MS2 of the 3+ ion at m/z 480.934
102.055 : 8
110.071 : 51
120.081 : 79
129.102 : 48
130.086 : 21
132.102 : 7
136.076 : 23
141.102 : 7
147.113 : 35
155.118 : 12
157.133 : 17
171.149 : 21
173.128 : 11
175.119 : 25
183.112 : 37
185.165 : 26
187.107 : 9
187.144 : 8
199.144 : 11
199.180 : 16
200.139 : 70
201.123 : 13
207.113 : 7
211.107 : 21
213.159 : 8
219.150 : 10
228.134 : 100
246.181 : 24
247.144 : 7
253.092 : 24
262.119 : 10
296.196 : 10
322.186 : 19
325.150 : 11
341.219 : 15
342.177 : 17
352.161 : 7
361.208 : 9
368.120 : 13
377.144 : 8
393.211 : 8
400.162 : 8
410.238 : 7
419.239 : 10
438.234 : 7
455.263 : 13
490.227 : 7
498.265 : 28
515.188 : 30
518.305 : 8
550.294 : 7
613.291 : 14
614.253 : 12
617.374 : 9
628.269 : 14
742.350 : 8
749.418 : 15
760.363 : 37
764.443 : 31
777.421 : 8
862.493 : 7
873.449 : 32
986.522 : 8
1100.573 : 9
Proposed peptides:
#1 INLNIIFDHDVK - very high, 99%
Mods: none
Calculated mass: 1439.7773 Da
Matched intensity: 60%
Order not fixed by the main ion series: I1-N2
Fragment assignments: immonium H = 110.071; immonium F = 120.081; y1-H2O = 129.102; y1-NH3 = 130.086; y1 = 147.113; a2 = 200.139; b2-NH3 = 211.107; b2 = 228.134; y2 = 246.181; DH internal = 253.092; b3 = 341.219; NLN internal = 342.177; HDV internal = 352.161; y3 = 361.208; DHD internal = 368.120; FDH internal = 400.162; b4-NH3 = 438.234; b4 = 455.263; y4 = 498.265; FDHD internal = 515.188; y5 = 613.291; y6-H2O = 742.350; y6 = 760.363; y7 = 873.449; y8 = 986.522; y9 = 1100.573

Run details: The sample is from Drosophila melanogaster. The digest was prepared with trypsin. Instrument used: Q Exactive. Fragmentation used: HCD.